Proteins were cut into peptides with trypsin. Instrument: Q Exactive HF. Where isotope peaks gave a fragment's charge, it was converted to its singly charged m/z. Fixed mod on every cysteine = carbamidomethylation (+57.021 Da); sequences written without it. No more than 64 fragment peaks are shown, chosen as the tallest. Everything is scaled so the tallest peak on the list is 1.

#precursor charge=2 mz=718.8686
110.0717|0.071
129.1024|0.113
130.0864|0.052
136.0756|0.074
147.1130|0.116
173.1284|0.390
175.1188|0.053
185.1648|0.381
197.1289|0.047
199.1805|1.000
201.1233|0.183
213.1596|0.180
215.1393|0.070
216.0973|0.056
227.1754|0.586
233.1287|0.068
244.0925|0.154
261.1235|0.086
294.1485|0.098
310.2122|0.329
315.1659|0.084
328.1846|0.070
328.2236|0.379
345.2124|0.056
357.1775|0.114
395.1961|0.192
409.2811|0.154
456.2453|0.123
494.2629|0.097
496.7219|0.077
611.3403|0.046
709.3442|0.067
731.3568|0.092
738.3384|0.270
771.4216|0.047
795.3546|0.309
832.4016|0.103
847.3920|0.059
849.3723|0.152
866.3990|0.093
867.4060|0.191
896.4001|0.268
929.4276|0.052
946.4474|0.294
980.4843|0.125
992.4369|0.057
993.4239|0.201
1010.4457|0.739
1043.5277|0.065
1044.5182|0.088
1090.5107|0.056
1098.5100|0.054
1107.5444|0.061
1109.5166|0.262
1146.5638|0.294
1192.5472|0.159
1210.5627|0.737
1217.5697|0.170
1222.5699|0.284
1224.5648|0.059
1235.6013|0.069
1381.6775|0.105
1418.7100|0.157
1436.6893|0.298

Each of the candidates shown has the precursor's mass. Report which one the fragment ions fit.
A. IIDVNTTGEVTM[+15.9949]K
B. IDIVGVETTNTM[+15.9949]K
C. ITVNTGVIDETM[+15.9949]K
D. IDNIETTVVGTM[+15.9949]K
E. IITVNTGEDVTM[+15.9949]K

IITVNTGEDVTM[+15.9949]K, candidate E. Looking at matched b and y ions, we get 6 for A, 3 for B, 4 for C, 4 for D and 12 for E.

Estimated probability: 99%
Ion assignments: {"a2": 199.1805, "y9": 1010.4457, "y11": 1210.5627, "b2": 227.1754, "int(TV-CO)": 173.1284, "b3": 328.2236, "b3-H2O": 310.2122, "y7": 795.3546, "y11-CH4SO": 1146.5638, "y9-CH4SO": 946.4474, "y6": 738.3384, "y8": 896.4001, "y10": 1109.5166, "y9-NH3": 993.4239, "y3": 395.1961, "int(TV)": 201.1233, "y11-H2O": 1192.5472, "b4-H2O": 409.2811, "y1": 147.1130, "y1-H2O": 129.1024, "y8-CH4SO": 832.4016, "y2": 294.1485, "y4": 494.2629, "y7-CH4SO": 731.3568, "int(TVN)": 315.1659, "y9-H2O++": 496.7219, "int(IT)": 215.1393, "y9-H2O": 992.4369, "int(NT)": 216.0973, "y1-NH3": 130.0864, "int(IT-H2O)": 197.1289}